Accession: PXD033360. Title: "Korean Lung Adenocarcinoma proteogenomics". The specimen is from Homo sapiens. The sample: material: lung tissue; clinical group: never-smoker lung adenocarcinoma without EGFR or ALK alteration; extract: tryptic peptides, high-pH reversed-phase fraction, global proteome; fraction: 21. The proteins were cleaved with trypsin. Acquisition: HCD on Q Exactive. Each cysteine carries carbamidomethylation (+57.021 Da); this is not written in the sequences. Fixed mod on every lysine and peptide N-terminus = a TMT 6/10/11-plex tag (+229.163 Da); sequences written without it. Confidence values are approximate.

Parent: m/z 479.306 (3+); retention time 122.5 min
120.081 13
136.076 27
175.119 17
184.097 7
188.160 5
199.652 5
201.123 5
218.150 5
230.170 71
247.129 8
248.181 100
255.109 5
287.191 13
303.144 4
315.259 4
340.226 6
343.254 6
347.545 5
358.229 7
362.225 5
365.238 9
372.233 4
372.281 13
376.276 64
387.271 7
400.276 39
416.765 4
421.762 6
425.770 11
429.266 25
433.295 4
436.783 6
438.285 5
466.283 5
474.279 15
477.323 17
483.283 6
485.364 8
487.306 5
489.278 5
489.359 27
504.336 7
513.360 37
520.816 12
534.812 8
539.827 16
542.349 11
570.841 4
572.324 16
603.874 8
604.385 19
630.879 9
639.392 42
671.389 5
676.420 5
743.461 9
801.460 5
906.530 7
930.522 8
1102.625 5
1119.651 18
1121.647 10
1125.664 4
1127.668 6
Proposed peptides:
  GIIYRDLK (prob. 60%)
  GIIYRDIK (prob. 35%)
The sequence fits with Ile and with Leu.
Precursor neutral mass: 1434.896 Da
Peaks accounted for (best match): 136.08 [immonium Y], 230.17 [intact tag], 287.19 [b1], 372.23 [y4-17^2+], 372.28 [a2], 376.28 [y1], 400.28 [b2], 416.77 [b5^2+], 474.28 [b6^2+], 485.36 [a3], 489.36 [y2], 513.36 [b3], 604.39 [y3], 676.42 [b4], 743.46 [y4-17], 906.53 [y5-17], 930.52 [b6-17]